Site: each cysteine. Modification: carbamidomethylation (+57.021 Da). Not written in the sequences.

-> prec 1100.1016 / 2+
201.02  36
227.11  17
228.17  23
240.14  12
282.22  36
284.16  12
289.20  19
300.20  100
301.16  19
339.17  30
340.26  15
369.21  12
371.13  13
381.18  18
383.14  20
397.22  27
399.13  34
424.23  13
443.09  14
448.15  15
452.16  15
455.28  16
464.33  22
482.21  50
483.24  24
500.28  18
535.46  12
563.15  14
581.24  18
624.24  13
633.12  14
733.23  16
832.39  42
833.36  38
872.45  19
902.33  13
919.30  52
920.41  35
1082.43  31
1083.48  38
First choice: SIVVTVQNIYYSPLSSSTLK, strong, 90%
Chemical formula: C100H163N23O32
Mass error: +2.4 ppm
Intensity explained: 53%
Bond coverage: 9 of 19
Source protein: Extracellular matrix regulatory protein B (remB, P37525)
Location: 51-70
Precursor neutral mass: 2198.189 Da
Stretches of unproven order: S1-I2, V6-Y10, P13-S15, S17-K20
Matched peaks: y4 (448.15); y5 +S (535.46); y8 +PLS (832.39); y9 +S (919.30); y10 +Y (1082.43); b2 +SI (201.02); b3 +V (300.20); b4 +V (399.13); b5 +T (500.28); y9-NH3 (902.33); b3-H2O (282.22); b4-H2O (381.18); b5-H2O (482.21); b6-H2O (581.24); a4 (371.13); y9 isotope (920.41)

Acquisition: The biological source of the sample is Bacillus subtilis subsp. subtilis NCIB 3610 = ATCC 6051 = DSM 10. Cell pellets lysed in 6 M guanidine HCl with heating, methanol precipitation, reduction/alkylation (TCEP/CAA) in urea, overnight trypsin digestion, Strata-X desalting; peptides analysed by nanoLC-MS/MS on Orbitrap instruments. Recorded for this sample: strain: NCIB 3610; material: pellicle biofilm cells; time: 28 h. Protein cleavage by trypsin. Peptide fragmentation: HCD. Fragment tolerance: 0.5 m/z.